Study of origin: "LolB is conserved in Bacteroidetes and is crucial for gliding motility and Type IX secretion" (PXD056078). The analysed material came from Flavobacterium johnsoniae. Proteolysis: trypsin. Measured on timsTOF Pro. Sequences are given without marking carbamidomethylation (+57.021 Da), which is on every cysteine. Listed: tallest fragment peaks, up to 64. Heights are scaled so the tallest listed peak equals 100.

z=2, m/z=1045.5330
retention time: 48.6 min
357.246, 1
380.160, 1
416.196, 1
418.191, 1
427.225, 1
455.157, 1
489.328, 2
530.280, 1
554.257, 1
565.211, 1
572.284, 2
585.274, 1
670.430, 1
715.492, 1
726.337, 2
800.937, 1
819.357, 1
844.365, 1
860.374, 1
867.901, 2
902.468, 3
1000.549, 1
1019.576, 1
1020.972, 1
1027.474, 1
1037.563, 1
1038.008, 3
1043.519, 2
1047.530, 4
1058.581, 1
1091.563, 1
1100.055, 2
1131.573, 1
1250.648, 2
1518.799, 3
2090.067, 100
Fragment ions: y3 +IPK (357.246); y14 (1518.799); b4 (416.196); b6 +GV (572.284); y9-H2O (1000.549); prec (2090.067)
Suggested sequence: MGLNGVDNGTISFDNVVIPK
ID confidence: 0.60
Not ruled out: another sequence or form [0.40]